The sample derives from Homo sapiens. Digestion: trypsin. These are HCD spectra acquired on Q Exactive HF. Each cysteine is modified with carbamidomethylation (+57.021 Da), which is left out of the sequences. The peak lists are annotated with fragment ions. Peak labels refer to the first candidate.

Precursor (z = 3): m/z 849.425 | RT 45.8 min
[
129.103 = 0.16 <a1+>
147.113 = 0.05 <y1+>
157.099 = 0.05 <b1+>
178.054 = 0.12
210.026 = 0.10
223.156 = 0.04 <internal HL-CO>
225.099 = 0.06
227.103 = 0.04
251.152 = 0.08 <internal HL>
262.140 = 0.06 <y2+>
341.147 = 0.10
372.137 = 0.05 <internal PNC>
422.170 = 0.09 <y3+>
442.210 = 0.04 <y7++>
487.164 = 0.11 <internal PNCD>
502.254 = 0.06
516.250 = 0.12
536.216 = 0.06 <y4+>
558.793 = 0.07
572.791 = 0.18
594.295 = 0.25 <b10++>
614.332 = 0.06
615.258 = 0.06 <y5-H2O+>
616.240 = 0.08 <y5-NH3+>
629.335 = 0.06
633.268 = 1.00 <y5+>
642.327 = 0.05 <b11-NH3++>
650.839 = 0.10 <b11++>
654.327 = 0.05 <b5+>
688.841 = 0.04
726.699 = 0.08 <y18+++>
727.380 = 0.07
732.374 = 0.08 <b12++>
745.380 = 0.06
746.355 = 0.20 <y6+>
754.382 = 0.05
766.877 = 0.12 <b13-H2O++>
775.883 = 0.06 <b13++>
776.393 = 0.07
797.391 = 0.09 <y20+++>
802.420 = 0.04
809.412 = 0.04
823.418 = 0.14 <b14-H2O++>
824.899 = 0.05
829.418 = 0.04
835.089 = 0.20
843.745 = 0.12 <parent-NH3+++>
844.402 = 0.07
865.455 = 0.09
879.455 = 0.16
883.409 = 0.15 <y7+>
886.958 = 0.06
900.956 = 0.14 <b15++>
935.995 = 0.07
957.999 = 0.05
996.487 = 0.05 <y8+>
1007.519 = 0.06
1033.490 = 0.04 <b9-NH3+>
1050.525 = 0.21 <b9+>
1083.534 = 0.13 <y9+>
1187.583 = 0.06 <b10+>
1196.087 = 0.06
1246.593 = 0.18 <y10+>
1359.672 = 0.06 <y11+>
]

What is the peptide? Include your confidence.
[Carbamyl]-LPDERGPLEHLYSLHIPNCDK 85%